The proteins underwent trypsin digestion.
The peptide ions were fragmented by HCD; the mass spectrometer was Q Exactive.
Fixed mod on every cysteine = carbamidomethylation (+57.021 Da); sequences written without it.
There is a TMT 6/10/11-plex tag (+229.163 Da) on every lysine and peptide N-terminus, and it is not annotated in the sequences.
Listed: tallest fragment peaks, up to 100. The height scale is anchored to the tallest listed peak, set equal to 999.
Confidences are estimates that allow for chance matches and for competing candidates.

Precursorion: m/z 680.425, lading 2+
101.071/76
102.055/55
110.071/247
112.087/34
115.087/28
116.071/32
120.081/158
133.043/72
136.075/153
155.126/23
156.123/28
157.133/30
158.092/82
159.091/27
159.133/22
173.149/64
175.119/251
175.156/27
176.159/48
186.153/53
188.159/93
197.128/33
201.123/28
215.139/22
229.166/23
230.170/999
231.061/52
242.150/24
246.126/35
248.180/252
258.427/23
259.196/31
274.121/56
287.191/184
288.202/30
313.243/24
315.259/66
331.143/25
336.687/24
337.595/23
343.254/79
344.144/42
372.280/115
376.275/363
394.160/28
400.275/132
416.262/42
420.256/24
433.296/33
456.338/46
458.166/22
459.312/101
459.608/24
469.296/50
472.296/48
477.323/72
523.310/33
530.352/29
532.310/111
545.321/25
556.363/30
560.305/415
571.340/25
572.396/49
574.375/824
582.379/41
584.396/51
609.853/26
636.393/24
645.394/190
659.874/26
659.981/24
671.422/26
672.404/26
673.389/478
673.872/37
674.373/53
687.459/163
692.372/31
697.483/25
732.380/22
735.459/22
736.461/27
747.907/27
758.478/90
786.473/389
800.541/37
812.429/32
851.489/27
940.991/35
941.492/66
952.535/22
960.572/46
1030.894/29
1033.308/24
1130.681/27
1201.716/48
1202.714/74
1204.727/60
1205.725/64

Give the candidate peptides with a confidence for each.
  GLCIIPTK	0.99

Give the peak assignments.
- immonium C(cam), 133.043
- intact tag, 230.170
- int(LC-CO), 246.126
- a1, 259.196
- int(LC), 274.121
- b1, 287.191
- a2, 372.280
- y1, 376.275
- b2, 400.275
- y2-H2O, 459.312
- y2, 477.323
- a3, 532.310
- y3-H2O, 556.363
- b3, 560.305
- y3, 574.375
- a4, 645.394
- precursor-H2O++, 671.422
- b4, 673.389
- y4, 687.459
- a5, 758.478
- b5, 786.473
- y5, 800.541
- y6, 960.572

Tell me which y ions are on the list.
y1, y2, y3, y4, y5 and y6.

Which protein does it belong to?
Xanthine dehydrogenase/oxidase (Xdh, Q00519), residues 1000 to 1007.

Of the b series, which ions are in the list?
b1, b2, b3, b4 and b5.